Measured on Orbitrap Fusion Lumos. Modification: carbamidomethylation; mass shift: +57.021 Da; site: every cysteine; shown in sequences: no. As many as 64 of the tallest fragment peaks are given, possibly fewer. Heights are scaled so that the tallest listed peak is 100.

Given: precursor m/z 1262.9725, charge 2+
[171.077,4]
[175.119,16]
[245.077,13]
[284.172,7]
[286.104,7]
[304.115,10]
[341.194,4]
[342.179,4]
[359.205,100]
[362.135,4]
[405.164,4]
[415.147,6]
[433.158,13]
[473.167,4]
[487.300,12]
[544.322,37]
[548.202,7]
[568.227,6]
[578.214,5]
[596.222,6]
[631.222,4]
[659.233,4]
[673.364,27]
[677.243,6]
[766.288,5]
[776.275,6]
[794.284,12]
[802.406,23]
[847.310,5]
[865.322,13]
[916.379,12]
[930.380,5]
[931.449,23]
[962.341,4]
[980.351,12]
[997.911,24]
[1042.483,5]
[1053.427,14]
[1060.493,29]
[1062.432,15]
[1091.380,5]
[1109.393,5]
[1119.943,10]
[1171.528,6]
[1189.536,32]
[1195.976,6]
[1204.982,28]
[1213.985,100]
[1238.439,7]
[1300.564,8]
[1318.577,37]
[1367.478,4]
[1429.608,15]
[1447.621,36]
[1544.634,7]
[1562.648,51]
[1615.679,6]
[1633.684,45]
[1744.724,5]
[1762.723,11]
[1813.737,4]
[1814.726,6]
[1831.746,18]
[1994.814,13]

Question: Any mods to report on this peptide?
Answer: Yes, it carries phosphorylation on S6.

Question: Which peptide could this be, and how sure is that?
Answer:
1. STDEYS(ph)EADEEEEEEEGKPSR (high)

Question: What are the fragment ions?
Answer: 359.21 is y3, 1213.99 is prec-H3PO4^2+, 1562.65 is y13, 1633.68 is y14, 544.32 is y5, 1318.58 is y11, 1447.62 is y12, 1189.54 is y10, 1060.49 is y9, 673.36 is y6, 997.91 is y17-H3PO4^2+, 931.45 is y8, 802.41 is y7, 1831.75 is y16-H3PO4, 175.12 is y1, 1062.43 is y18-H3PO4^2+, 1429.61 is y12-H2O, 433.16 is b4, 865.32 is b8-H3PO4, 245.08 is internal DE, 1994.81 is y17-H3PO4, 980.35 is b9-H3PO4, 794.28 is b7-H3PO4, 916.38 is y16-H3PO4^2+, 487.30 is y4, 1762.72 is y15, 1119.94 is y19-H3PO4^2+, 304.12 is b3, 1300.56 is y11-H2O, 1544.63 is y13-H2O, 286.10 is b3-H2O, 1238.44 is b11-H3PO4, 568.23 is a5, 1171.53 is y10-H2O, 1615.68 is y14-H2O, 596.22 is b5, 415.15 is b4-H2O, 1109.39 is b10-H3PO4, 1744.72 is y15-H2O, 1042.48 is y9-H2O, 578.21 is b5-H2O, 405.16 is a4, 341.19 is y3-H2O, 171.08 is b2-H2O, 1367.48 is b12-H3PO4, 342.18 is y3-NH3